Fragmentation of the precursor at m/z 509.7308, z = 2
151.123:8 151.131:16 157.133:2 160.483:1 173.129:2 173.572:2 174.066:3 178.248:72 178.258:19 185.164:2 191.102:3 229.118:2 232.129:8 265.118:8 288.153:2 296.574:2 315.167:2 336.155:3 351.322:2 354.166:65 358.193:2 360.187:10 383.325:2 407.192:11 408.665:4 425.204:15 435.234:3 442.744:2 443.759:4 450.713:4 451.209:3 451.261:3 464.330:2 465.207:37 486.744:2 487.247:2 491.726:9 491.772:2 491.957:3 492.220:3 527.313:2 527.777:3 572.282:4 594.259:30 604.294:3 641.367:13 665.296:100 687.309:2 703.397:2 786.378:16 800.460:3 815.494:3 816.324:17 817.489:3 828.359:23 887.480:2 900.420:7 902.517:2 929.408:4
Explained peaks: 665.30 (b_6); 354.17 (y_3); 594.26 (b_5); 828.36 (b_7); 816.32 (y_7-H2O); 425.20 (y_4); 407.19 (y_4-H2O); 265.12 (YT internal); 929.41 (b_8); 191.10 (y_2); 336.16 (y_3-H2O); 157.13 (a_2)
Top hit: ALM(+15.99)DFAYTA
Estimated confidence: confident, 99%
Could also be: none
Backbone bonds with an ion: 4 of 8
Source protein: Zinc finger and BTB domain-containing protein 7A (ZBTB7A, O95365)
Residues the ladder does not order: A1-F5

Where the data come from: The sample was sourced from Homo sapiens. The peptides were measured without protease digestion. Fragmentation type: CID.